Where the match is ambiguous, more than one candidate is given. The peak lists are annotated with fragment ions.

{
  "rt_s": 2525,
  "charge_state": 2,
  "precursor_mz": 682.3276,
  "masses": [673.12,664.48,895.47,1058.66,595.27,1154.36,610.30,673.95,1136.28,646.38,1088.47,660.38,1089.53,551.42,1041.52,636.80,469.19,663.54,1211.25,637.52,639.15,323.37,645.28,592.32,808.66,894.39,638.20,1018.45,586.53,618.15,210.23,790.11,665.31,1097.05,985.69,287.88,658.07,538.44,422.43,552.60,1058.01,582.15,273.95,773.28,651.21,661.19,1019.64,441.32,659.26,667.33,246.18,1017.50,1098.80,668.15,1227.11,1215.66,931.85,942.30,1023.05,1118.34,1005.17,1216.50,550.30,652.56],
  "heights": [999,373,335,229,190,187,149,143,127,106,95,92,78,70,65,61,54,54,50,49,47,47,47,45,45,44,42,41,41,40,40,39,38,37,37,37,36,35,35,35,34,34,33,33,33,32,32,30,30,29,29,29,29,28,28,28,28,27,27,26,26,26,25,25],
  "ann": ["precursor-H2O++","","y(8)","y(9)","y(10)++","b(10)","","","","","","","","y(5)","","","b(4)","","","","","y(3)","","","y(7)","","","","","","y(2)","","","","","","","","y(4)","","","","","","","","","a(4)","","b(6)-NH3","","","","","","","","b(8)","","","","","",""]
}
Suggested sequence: SSMYSQEEVLGK[Label:13C(6)]
Confidence: 99%
Mods: a heavy SILAC label on K12
Precursor error: -1.9 ppm
Cleavages seen: 8 of 11
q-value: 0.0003
Protein: Nuclear pore complex protein Nup133 (Nup133, Q8R0G9)
Protein's organism: Mus musculus
Precursor neutral mass: 1362.641 Da
Order taken from the database: Q6-E7, G11-K12

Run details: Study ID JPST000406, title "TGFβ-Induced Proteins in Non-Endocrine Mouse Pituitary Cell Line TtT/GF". organism=Mus musculus. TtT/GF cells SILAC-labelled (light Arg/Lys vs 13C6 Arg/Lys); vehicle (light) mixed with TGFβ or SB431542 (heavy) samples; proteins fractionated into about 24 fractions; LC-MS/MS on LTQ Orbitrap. Experimental condition: strain: TtT/GF; material: cultured cells; silac mix: vehicle (light) and SB431542 TGFβ receptor I inhibitor (heavy); fraction: fraction 4. The peptides result from digestion with trypsin. Acquisition instrument: LTQ Orbitrap. Fragment masses are of low resolution, good to about 0.5 m/z.